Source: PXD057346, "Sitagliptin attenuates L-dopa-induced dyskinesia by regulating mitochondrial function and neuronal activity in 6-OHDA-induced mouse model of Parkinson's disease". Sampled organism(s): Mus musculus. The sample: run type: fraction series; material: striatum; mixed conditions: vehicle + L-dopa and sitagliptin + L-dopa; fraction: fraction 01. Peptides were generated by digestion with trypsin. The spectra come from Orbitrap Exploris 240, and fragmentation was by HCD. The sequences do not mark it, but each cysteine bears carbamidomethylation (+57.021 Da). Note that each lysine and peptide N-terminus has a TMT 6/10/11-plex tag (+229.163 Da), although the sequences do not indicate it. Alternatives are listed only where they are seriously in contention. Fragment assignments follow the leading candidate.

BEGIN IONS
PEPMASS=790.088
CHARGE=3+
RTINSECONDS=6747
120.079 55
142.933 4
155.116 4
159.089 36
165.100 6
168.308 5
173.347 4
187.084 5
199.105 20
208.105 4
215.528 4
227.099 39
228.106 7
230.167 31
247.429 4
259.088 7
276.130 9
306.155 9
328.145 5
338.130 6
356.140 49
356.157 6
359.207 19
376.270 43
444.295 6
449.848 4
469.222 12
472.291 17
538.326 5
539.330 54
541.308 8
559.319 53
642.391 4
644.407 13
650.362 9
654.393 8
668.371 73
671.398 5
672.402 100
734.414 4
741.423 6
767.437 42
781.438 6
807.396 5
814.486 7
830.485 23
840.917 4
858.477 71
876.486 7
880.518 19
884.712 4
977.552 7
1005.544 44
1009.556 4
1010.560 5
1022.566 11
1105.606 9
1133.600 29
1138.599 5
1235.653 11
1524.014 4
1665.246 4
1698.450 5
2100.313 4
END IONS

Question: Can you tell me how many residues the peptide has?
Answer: It contains 15 residues.

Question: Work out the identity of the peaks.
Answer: 120.079 [immonium F] | 159.089 [immonium W] | 199.105 [int(PE-CO)] | 227.099 [int(PE)] | 230.167 [cleaved tag] | 259.088 [int(EE)] | 276.130 [int(FQ)] | 338.130 [int(PEE-H2O)] | 356.140 [int(PEE)] | 359.207 [b1] | 376.270 [y1] | 444.295 [a2] | 469.222 [int(PEEL)] | 472.291 [b2] | 539.330 [y2] | 541.308 [b3-H2O] | 559.319 [b3] | 644.407 [a4] | 650.362 [y3-H2O] | 654.393 [b4-H2O] | 668.371 [y3] | 672.402 [b4] | 767.437 [y4] | 830.485 [a5] | 858.477 [b5] | 880.518 [y5] | 977.552 [a6] | 1005.544 [b6] | 1009.556 [y6] | 1010.560 [y6 M+1] | 1105.606 [a7] | 1133.600 [b7] | 1138.599 [y7] | 1235.653 [y8]

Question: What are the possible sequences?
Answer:
  EISLWFQPEELVEYK (confident, 99%)

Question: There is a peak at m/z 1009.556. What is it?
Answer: The peak at m/z 1009.556 is y6: the last 6 residues (ELVEYK), charge 1+.

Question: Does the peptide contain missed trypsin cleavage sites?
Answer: No missed sites.